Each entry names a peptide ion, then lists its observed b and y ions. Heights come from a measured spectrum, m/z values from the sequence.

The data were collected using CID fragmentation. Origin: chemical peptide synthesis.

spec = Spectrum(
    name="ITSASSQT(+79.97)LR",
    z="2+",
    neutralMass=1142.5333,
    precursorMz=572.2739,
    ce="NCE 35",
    mz=[175.12, 215.14, 288.20, 302.17, 373.21, 386.17, 421.69, 460.24, 465.21, 469.22, 515.73, 547.27, 597.28, 675.33, 684.31, 771.34, 842.38, 856.34, 929.41, 969.43, 1030.46],
    ab=[70, 270, 170, 20, 100, 70, 20, 100, 260, 270, 300, 40, 100, 70, 400, 659, 200, 20, 999, 50, 70],
    ion=["y1", "b2", "y2", "b3", "b4", "y6(2+)", "y7(2+)", "b5", "y8(2+)", "y3", "y9(2+)", "b6", "y4", "b7", "y5", "y6", "y7", "b8", "y8", "b9", "y9"]
)

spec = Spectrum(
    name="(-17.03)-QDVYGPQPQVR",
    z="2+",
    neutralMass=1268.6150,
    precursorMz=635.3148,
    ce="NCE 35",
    mz=[274.19, 326.13, 362.71, 391.22, 402.25, 472.75, 489.20, 499.30, 522.29, 546.22, 579.80, 627.36, 724.41, 771.33, 781.43, 944.49, 996.44, 1095.51],
    ab=[30, 20, 40, 50, 20, 579, 310, 999, 60, 410, 20, 140, 420, 470, 829, 10, 40, 140],
    ion=["y2", "b3", "y6(2+)", "y7(2+)", "y3", "y8(2+)", "b4", "y4", "y9(2+)", "b5", "y10(2+)", "y5", "y6", "b7", "y7", "y8", "b9", "b10"]
)

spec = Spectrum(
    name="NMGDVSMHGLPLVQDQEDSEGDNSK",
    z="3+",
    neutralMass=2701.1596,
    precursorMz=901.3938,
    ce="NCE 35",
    mz=[348.19, 418.14, 426.17, 463.21, 490.69, 517.21, 520.24, 521.73, 554.72, 570.25, 604.24, 612.24, 626.79, 649.28, 676.33, 725.80, 735.28, 736.31, 740.36, 782.34, 797.87, 830.87, 851.34, 861.90, 872.34, 887.41, 915.92, 926.42, 929.36, 980.38, 983.94, 984.45, 1027.45, 1042.44, 1049.97, 1091.97, 1093.49, 1108.44, 1120.48, 1139.50, 1143.02, 1178.00, 1200.53, 1223.47, 1229.05, 1235.02, 1252.58, 1278.53, 1351.65, 1450.59, 1479.71, 1563.68, 1594.74],
    ab=[30, 20, 10, 20, 30, 30, 90, 30, 40, 50, 30, 50, 150, 70, 340, 140, 60, 120, 160, 40, 40, 999, 210, 270, 80, 60, 20, 150, 40, 200, 70, 120, 70, 679, 20, 170, 170, 80, 80, 30, 70, 70, 80, 280, 619, 110, 140, 50, 240, 40, 30, 10, 20],
    ion=["y3", "b4", "y8(2+)", "y4", "y9(2+)", "b5", "y5", "b10(2+)", "y10(2+)", "b11(2+)", "b6", "y11(2+)", "b12(2+)", "y6", "b13(2+)", "y13(2+)", "b7", "y7", "b14(2+)", "y14(2+)", "b15(2+)", "y15(2+)", "y8", "b16(2+)", "b8", "y16(2+)", "y17(2+)", "b17(2+)", "b9", "y9", "b18(2+)", "y18(2+)", "b19(2+)", "b10", "y19(2+)", "b20(2+)", "y20(2+)", "y10", "b21(2+)", "b11", "y21(2+)", "b22(2+)", "y22(2+)", "y11", "y23(2+)", "b23(2+)", "b12", "b24(2+)", "b13", "y13", "b14", "y14", "b15"]
)

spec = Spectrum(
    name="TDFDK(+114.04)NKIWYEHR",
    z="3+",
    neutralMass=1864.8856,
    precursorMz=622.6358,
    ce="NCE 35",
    mz=[217.08, 302.65, 312.18, 364.15, 395.69, 418.18, 441.22, 452.23, 479.18, 482.23, 516.27, 538.77, 573.30, 604.28, 631.81, 694.37, 713.34, 721.32, 751.88, 777.86, 790.36, 825.41, 835.36, 846.39, 882.93, 903.45, 963.45, 1031.54, 1076.54],
    ab=[100, 20, 120, 30, 150, 10, 100, 100, 70, 50, 140, 170, 100, 589, 40, 190, 70, 40, 340, 40, 719, 999, 40, 80, 110, 110, 70, 10, 60],
    ion=["b2", "y4(2+)", "y2", "b3", "y5(2+)", "b6(2+)", "y3", "y6(2+)", "b4", "b7(2+)", "y7(2+)", "b8(2+)", "y8(2+)", "y4", "b9(2+)", "y9(2+)", "b10(2+)", "b5", "y10(2+)", "b11(2+)", "y5", "y11(2+)", "b6", "b12(2+)", "y12(2+)", "y6", "b7", "y7", "b8"]
)

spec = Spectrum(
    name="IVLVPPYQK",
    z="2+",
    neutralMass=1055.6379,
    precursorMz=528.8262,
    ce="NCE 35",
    mz=[213.16, 316.67, 326.24, 422.75, 425.31, 472.28, 632.34, 731.41, 844.49, 910.54],
    ab=[170, 30, 230, 50, 509, 10, 999, 150, 480, 20],
    ion=["b2", "y5(2+)", "b3", "y7(2+)", "b4", "y8(2+)", "y5", "y6", "y7", "b8"]
)

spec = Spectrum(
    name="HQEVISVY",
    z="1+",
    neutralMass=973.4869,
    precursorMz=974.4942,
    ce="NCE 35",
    mz=[395.17, 494.24, 607.32, 694.35, 793.42, 837.44],
    ab=[91, 329, 647, 250, 999, 23],
    ion=["b3", "b4", "b5", "b6", "b7", "y7"]
)

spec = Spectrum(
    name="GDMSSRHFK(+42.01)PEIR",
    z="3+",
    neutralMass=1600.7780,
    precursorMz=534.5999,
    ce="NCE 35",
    mz=[175.12, 257.65, 288.20, 317.63, 342.71, 386.16, 391.13, 416.24, 417.25, 459.70, 484.77, 514.30, 544.75, 562.82, 593.28, 606.34, 634.26, 649.85, 657.80, 684.40, 714.34, 715.37, 771.32, 772.89, 831.47, 918.39, 968.53, 1088.49],
    ab=[53, 53, 631, 105, 39, 66, 13, 171, 26, 131, 66, 789, 473, 66, 26, 250, 39, 513, 999, 171, 79, 316, 210, 53, 79, 66, 13, 79],
    ion=["y1", "y4(2+)", "y2", "b6(2+)", "y5(2+)", "b7(2+)", "b4", "y6(2+)", "y3", "b8(2+)", "y7(2+)", "y4", "b9(2+)", "y8(2+)", "b10(2+)", "y9(2+)", "b6", "y10(2+)", "b11(2+)", "y5", "b12(2+)", "y11(2+)", "b7", "y12(2+)", "y6", "b8", "y7", "b9"]
)

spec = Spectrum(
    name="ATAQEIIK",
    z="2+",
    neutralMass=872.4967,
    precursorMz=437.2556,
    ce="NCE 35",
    mz=[147.11, 173.09, 244.13, 260.20, 315.69, 351.21, 372.19, 373.28, 401.74, 501.23, 502.32, 614.31, 630.38, 701.42, 727.40, 802.47],
    ab=[146, 268, 49, 195, 49, 219, 97, 97, 292, 244, 366, 219, 268, 999, 244, 24],
    ion=["y1", "b2", "b3", "y2", "y5(2+)", "y6(2+)", "b4", "y3", "y7(2+)", "b5", "y4", "b6", "y5", "y6", "b7", "y7"]
)

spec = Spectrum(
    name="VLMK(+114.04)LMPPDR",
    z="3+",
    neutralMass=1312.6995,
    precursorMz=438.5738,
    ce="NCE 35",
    mz=[175.12, 213.16, 242.63, 308.15, 344.20, 350.21, 387.20, 415.73, 464.26, 484.25, 485.76, 551.28, 586.34, 615.29, 699.42, 830.46],
    ab=[20, 60, 380, 50, 50, 20, 90, 999, 50, 959, 30, 110, 20, 40, 70, 100],
    ion=["y1", "b2", "y4(2+)", "y5(2+)", "b3", "b5(2+)", "y3", "b6(2+)", "b7(2+)", "y4", "y7(2+)", "y8(2+)", "b4", "y5", "b5", "b6"]
)

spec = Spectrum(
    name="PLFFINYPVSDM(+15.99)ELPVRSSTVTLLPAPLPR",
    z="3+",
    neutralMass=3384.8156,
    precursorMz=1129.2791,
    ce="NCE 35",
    mz=[358.21, 505.28, 618.36, 650.40, 732.41, 754.45, 763.48, 852.51, 895.47, 909.05, 977.61, 1047.09, 1076.68, 1091.59, 1104.61, 1148.12, 1178.62, 1197.66, 1246.18, 1327.71, 1351.79, 1368.72, 1384.74, 1441.28, 1514.81, 1557.83, 1588.35, 1682.81],
    ab=[30, 50, 60, 60, 30, 30, 30, 190, 110, 60, 20, 100, 10, 20, 30, 70, 20, 20, 999, 300, 10, 30, 539, 210, 140, 20, 90, 20],
    ion=["b3", "b4", "b5", "y6", "b6", "y14(2+)", "y7", "y16(2+)", "b7", "y17(2+)", "y9", "y19(2+)", "y10", "b9", "y20(2+)", "y21(2+)", "b10", "y22(2+)", "y23(2+)", "y24(2+)", "y13", "b24(2+)", "y25(2+)", "y26(2+)", "y27(2+)", "b28(2+)", "y28(2+)", "b14"]
)

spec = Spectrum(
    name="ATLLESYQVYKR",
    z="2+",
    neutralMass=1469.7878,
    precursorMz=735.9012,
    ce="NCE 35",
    mz=[286.18, 303.21, 399.26, 428.74, 466.28, 472.25, 528.30, 536.77, 565.35, 593.32, 615.33, 648.85, 649.86, 693.40, 700.38, 778.40, 856.47, 906.46, 943.50, 1005.53, 1072.54, 1168.59, 1185.63, 1296.68, 1298.71],
    ab=[80, 100, 60, 10, 300, 80, 80, 180, 230, 559, 80, 10, 709, 340, 200, 30, 360, 40, 999, 80, 839, 60, 220, 10, 60],
    ion=["b3", "y2", "b4", "y6(2+)", "y3", "y7(2+)", "b5", "y8(2+)", "y4", "y9(2+)", "b6", "b11(2+)", "y10(2+)", "y5", "y11(2+)", "b7", "y6", "b8", "y7", "b9", "y8", "b10", "y9", "b11", "y10"]
)

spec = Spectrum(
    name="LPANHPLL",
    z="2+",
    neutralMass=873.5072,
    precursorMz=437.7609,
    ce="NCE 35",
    mz=[132.10, 211.14, 245.19, 315.67, 342.24, 372.21, 381.22, 533.28, 593.34, 630.34, 664.38, 743.42, 761.43],
    ab=[30, 110, 20, 80, 200, 549, 999, 260, 20, 30, 180, 100, 160],
    ion=["y1", "b2", "y2", "b6(2+)", "y3", "b7(2+)", "y7(2+)", "b5", "y5", "b6", "y6", "b7", "y7"]
)

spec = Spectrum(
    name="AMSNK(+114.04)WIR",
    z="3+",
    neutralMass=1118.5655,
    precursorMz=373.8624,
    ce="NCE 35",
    mz=[175.12, 203.08, 237.64, 288.20, 290.12, 323.65, 358.71, 404.16, 415.74, 416.69, 459.25, 473.23, 474.28, 524.77],
    ab=[170, 100, 20, 150, 10, 70, 60, 10, 30, 50, 999, 170, 220, 80],
    ion=["y1", "b2", "y3(2+)", "y2", "b3", "b5(2+)", "y4(2+)", "b4", "y5(2+)", "b6(2+)", "y6(2+)", "b7(2+)", "y3", "y7(2+)"]
)